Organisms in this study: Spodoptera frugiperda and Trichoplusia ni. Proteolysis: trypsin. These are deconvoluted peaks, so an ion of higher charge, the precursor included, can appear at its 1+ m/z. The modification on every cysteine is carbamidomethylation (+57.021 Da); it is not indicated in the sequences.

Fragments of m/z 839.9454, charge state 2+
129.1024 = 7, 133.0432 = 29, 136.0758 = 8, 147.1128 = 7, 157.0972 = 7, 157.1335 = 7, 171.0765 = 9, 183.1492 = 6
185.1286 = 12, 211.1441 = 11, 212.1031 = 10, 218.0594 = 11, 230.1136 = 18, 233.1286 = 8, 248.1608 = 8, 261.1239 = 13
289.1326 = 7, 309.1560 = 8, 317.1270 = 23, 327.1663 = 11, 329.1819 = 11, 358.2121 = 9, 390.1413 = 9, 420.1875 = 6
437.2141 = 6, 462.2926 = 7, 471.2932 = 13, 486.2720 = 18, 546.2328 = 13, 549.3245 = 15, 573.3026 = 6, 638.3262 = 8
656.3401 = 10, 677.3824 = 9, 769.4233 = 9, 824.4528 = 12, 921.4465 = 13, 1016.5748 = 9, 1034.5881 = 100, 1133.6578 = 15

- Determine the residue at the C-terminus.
  K = lysine.

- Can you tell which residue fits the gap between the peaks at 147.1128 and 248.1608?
  Difference 101.0480, in line with threonine (T) (residue mass 101.0477).

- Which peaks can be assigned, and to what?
  147.1128 y1 +K; 248.1608 y2 +T; 462.2926 y4 +TL; 549.3245 y5 +S; 677.3824 y6 +Q; 824.4528 y7 +F; 1034.5881 y9 +PL; 1133.6578 y10 +V; 157.0972 b2 +VG; 317.1270 b3 +C; 546.2328 b5 +TQ; 1016.5748 y9-H2O; 129.1024 a2; 289.1326 a3; 183.1492 int(PL-CO); 211.1441 int(PL); 212.1031 int(TQ-H2O); 218.0594 int(GC); 230.1136 int(TQ); 329.1819 int(TQV); 358.2121 int(PLF); 390.1413 int(CTQ); 486.2720 int(PLFQ); 573.3026 int(PLFQS); 133.0432 imm. C(cam)

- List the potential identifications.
  VGCTQVPLFQSTLTK
Assignment confidence: 99%